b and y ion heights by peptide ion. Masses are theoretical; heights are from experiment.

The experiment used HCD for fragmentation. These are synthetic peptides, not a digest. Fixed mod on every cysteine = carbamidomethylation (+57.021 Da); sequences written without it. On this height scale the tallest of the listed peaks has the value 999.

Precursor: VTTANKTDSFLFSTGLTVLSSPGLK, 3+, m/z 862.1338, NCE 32
147.1128 249 y1
201.1234 510 b2
351.2133 82 y7 2+
414.2711 999 y4
501.3031 720 y5
533.2642 108 b10 2+
588.3351 591 y6
589.8062 187 b11 2+
615.3461 102 b6
663.3405 117 b12 2+
701.4192 728 y7
800.4876 502 y8
842.4330 91 b16 2+
901.5353 648 y9
918.4527 135 b9
1014.6194 163 y10
1071.6409 489 y11
1134.5916 96 b22 2+
1178.6052 421 b11
1192.6390 145 y23 2+
1259.7206 127 y13
1325.6736 145 b12
1406.7889 89 y14

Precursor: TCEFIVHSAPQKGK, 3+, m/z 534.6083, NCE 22
204.1343 10 y2
262.0856 295 b2
391.1282 62 b3
426.7379 46 y8 2+
444.2076 55 b7 2+
476.2722 17 y9 2+
487.7237 39 b8 2+
523.2422 82 b9 2+
532.8142 60 y10 2+
538.1966 19 b4
557.3406 65 y5
606.3484 229 y11 2+
670.8697 999 y12 2+
715.4097 60 y7
728.3561 13 b13 2+
750.8850 152 y13 2+

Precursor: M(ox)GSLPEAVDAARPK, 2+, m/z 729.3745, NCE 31
147.1128 141 y1
205.0641 246 b2
244.1656 247 y2
292.0962 246 b3
405.1802 55 b4
527.2880 230 y10 2+
542.3409 98 y5
583.8300 45 y11 2+
656.3217 20 b13 2+
657.3679 111 y6
756.4363 77 y7
827.4734 89 y8
956.5160 57 y9
1053.5687 999 y10
1166.6528 70 y11
1311.6361 20 b13

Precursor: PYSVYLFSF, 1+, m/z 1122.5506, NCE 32
253.1183 148 y2
261.1234 607 b2
348.1554 999 b3
447.2238 371 b4
610.2871 277 b5
723.3712 125 b6